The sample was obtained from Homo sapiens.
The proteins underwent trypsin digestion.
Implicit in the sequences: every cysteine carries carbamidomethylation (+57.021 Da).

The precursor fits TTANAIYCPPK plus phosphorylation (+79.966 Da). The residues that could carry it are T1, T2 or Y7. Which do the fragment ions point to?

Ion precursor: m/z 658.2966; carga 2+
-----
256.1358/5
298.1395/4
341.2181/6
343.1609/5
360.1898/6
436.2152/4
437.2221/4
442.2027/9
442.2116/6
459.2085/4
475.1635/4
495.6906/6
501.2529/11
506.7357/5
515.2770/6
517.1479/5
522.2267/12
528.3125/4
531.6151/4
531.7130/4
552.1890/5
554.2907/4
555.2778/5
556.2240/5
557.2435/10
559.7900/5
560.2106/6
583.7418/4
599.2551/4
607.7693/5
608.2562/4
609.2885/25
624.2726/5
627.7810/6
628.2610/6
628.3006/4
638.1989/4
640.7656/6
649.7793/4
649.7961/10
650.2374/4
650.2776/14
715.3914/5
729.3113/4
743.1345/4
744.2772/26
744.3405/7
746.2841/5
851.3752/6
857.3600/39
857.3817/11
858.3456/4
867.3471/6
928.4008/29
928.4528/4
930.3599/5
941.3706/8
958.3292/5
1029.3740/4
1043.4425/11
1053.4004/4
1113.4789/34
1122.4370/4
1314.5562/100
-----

Answer: Y7 (TTANAIY(ph)CPPK). Localization to Y7 is in line with y6 at 857.3600, y7 at 928.4008 and y9 at 1113.4789; localization to T2 is not. y6 at 857.3600, y7 at 928.4008 and y9 at 1113.4789 can be matched with the modification on Y7, but not with it on T1.

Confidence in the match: 0.99
Fragment assignments: 857.36: y6, 1113.48: y9, 928.40: y7, 744.28: y5, 501.25: y4, 557.24: y9(2+), 341.22: y3, 607.77: y10(2+), 555.28: b6-17, 958.33: b8-17, 517.15: internal-IY(ph)C, 554.29: b6-18, 649.78: p-17(2+), 599.26: y10-17(2+)